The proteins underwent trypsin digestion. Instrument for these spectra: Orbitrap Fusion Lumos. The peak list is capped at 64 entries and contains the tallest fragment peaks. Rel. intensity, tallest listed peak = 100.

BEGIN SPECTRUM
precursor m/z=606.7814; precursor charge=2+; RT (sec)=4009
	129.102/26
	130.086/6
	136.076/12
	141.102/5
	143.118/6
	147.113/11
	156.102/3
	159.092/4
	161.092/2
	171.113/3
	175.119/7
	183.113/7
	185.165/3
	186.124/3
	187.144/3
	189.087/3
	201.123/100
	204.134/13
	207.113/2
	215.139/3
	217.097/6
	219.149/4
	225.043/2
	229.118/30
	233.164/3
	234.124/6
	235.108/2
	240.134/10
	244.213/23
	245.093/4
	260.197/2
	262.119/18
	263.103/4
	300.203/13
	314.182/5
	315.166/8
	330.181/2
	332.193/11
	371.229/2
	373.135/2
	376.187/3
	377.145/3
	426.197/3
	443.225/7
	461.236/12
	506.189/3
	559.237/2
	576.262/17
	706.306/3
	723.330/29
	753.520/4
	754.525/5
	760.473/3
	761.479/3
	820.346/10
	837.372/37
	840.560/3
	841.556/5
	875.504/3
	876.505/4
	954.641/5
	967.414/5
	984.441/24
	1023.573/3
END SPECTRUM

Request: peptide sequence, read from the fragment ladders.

With m/z 606.7814 and charge 2+, the precursor has a neutral mass of 1211.548 Da.

Here is the y series, read from the C-terminus and starting from water plus a proton (19.018):
y1 147.113: +128.095 = K
y2 204.134: +57.021 = G
y3 332.193: +128.059 = Q
y4 461.236: +129.043 = E
y5 576.262: +115.026 = D
y6 723.330: +147.068 = F
y7 837.372: +114.042 = N
y8 984.441: +147.069 = F
Intact peptide (MH+) less the final y ion: 228.11 = a gap that fits D + L/I, or E + V (order open)

Here is the b series, read from the N-terminus and starting from a proton (1.007):
b2 229.118: +228.111 = a gap that fits D + L/I, or E + V, or M + P (order open)
b3 376.187: +147.069 = F

These steps get as far as <gap 228.111>FNFDEQGK, leaving the gaps open.

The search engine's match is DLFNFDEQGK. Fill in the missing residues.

The gap of 228.111 is DL, calculated 228.111.
Calculated mass 1211.546 Da; observed 1211.548 Da.

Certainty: 99%
Labelled peaks: a2 201.123, y7 837.372, b2 229.118, y6 723.330, y1-H2O 129.102, y8 984.441, FN internal 262.119, y5 576.262, y2 204.134, y4 461.236, y1 147.113, y3 332.193, y7-NH3 820.346, y3-NH3 315.166, y4-H2O 443.225, FN-CO internal 234.124, y1-NH3 130.086, y8-NH3 967.414, y3-H2O 314.182, FD internal 263.103, NFD internal 377.145, y2-H2O 186.124, b3 376.187, NFDE internal 506.189, y6-NH3 706.306, DEQ internal 373.135, y5-NH3 559.237, FD-CO internal 235.108